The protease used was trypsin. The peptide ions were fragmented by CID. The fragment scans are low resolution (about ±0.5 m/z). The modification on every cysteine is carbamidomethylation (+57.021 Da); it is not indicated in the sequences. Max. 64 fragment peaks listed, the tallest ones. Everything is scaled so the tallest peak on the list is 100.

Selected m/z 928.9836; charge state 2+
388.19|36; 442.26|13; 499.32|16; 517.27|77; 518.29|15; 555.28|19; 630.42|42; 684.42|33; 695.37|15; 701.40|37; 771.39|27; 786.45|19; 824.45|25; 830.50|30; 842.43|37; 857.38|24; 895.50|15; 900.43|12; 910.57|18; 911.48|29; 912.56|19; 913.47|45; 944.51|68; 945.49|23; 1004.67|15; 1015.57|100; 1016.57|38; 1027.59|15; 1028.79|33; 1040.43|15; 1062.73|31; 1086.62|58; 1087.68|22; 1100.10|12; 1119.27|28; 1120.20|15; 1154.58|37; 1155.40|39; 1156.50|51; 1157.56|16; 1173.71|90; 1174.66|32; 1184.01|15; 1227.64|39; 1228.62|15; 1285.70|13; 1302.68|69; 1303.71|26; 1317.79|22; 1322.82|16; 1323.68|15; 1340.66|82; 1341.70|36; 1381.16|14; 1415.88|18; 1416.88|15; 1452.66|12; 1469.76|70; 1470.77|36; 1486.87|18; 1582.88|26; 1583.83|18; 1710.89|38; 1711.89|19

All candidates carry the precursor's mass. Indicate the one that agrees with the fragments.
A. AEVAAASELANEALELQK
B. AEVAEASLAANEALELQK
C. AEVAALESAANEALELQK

C; AEVAALESAANEALELQK.

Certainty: confident
Identified fragments:
- 388.19: y3
- 517.27: y4
- 630.42: y5
- 701.40: y6
- 830.50: y7
- 944.51: y8
- 1015.57: y9
- 1086.62: y10
- 1173.71: y11
- 1302.68: y12
- 1415.88: y13
- 1486.87: y14
- 442.26: b5
- 555.28: b6
- 684.42: b7
- 771.39: b8
- 842.43: b9
- 913.47: b10
- 1027.59: b11
- 1156.50: b12
- 1227.64: b13
- 1340.66: b14
- 1469.76: b15
- 1582.88: b16
- 1710.89: b17
- 1285.70: y12-17
- 824.45: b9-18
- 895.50: b10-18
- 1452.66: b15-17
- 499.32: y4-18 or y9-18(2+)
- 518.29: y4 isotope
- 945.49: y8 isotope
- 1016.57: y9 isotope
- 1087.68: y10 isotope
- 1157.56: b12 isotope
- 1174.66: y11 isotope
- 1228.62: b13 isotope
- 1303.71: y12 isotope
- 1341.70: b14 isotope
- 1416.88: y13 isotope
- 1470.77: b15 isotope
- 1583.83: b16 isotope
- 1711.89: b17 isotope